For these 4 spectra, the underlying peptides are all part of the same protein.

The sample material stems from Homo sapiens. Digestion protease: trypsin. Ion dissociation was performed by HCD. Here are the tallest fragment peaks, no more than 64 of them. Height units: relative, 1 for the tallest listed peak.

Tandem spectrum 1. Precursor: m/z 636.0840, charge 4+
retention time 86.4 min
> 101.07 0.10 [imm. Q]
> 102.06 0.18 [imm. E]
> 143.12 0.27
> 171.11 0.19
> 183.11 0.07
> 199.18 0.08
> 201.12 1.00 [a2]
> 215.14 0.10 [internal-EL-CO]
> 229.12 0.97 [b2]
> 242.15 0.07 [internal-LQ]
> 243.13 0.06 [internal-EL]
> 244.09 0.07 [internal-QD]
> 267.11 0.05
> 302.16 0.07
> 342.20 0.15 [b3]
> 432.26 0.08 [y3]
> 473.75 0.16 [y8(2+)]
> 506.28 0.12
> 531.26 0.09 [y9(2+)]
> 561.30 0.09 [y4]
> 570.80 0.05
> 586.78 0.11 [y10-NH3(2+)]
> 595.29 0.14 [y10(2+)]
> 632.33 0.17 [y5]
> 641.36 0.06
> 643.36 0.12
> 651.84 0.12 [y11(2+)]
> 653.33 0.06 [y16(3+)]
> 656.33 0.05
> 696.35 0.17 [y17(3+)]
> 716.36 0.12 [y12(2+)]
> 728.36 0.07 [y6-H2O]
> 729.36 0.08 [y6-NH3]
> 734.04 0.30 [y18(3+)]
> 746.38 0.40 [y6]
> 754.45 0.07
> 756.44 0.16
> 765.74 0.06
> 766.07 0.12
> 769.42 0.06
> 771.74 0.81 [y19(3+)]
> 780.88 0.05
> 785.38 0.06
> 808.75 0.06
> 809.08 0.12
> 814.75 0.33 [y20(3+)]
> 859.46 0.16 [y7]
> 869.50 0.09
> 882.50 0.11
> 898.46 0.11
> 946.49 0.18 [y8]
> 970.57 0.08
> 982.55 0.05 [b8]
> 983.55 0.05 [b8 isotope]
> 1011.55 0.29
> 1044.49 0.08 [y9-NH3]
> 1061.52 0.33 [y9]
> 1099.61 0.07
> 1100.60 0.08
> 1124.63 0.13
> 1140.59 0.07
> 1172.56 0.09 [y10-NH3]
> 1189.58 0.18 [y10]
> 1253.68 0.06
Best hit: VELLERELQELQDSLNAEREK (confidence 0.99)

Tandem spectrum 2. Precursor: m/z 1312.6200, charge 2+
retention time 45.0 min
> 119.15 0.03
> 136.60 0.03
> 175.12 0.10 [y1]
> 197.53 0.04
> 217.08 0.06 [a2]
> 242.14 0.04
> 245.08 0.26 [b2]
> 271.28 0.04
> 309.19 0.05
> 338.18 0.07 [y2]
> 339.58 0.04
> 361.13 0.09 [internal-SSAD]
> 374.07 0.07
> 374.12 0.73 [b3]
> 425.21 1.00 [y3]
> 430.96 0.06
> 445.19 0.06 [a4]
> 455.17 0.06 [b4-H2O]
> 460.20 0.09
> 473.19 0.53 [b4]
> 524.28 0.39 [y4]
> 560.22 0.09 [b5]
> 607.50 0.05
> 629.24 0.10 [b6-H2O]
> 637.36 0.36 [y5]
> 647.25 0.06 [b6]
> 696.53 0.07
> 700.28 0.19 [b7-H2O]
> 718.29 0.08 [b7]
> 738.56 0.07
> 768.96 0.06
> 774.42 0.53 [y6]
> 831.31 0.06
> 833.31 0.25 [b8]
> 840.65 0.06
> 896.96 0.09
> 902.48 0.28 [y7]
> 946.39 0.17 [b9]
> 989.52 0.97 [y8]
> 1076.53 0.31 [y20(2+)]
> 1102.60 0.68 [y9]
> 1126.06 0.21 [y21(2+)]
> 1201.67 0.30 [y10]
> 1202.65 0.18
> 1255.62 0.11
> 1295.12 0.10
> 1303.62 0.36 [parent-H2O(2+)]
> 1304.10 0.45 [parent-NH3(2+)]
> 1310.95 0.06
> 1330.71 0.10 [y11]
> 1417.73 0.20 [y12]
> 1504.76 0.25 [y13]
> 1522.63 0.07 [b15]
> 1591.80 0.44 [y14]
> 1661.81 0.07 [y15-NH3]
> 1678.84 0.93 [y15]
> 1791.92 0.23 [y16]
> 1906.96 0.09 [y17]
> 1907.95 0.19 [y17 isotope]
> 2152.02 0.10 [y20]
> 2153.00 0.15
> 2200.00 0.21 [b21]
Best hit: DEEVSSADISSSSEVISQHLVSYR (confidence 0.99)

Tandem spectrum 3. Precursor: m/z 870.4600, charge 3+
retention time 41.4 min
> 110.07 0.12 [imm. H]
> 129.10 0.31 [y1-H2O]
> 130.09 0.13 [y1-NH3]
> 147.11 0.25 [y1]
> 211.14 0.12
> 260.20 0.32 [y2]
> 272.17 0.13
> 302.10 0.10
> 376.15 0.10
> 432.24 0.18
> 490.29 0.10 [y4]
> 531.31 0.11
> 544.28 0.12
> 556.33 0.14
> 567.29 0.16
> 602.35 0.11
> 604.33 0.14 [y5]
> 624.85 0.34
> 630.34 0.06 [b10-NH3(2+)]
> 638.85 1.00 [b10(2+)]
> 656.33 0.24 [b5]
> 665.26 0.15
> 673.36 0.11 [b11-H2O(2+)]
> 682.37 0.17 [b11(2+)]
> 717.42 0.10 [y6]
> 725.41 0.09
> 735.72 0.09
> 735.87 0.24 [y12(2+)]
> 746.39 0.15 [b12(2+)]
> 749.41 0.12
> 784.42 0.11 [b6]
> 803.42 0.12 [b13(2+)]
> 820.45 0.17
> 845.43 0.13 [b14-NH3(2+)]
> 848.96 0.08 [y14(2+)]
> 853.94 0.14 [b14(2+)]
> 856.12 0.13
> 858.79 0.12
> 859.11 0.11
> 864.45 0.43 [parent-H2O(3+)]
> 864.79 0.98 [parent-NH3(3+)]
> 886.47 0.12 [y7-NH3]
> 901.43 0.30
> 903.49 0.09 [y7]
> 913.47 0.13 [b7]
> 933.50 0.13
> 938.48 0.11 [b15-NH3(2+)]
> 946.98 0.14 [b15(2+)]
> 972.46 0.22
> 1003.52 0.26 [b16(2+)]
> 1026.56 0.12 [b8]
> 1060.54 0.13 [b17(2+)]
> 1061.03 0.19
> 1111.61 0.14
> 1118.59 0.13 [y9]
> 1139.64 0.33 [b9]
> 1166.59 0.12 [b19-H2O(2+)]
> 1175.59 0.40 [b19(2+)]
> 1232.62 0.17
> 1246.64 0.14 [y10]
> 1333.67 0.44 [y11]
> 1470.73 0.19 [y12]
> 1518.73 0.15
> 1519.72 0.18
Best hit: RLEQEKELLHSQNTWLNTELK (confidence 0.99)

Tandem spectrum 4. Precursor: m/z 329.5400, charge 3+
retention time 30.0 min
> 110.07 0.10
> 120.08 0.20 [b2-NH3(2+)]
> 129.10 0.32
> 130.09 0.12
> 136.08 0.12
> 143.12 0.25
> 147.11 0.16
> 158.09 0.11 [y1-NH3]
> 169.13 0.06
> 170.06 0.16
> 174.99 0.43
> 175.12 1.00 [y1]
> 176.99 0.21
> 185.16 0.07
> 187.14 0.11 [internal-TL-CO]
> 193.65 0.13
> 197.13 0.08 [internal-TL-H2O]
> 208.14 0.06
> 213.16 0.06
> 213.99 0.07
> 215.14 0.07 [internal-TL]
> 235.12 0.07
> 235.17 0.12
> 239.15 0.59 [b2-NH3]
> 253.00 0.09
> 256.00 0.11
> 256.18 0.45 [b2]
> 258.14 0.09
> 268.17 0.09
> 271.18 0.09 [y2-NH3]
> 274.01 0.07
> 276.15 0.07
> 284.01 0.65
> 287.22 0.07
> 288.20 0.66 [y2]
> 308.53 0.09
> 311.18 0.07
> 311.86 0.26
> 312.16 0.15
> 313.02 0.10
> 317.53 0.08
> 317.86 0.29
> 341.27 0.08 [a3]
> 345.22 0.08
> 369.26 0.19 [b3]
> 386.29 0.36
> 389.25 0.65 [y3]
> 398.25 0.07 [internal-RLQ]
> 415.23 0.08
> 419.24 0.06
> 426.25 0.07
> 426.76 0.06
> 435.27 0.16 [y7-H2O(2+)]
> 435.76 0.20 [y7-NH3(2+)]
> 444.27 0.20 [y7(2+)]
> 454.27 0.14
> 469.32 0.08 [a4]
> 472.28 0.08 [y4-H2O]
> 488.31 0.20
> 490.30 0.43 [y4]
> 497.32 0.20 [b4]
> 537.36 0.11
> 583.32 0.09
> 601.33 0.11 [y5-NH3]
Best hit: VRLQTTLR (confidence 0.99)

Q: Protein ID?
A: Nucleoprotein TPR (TPR, P12270).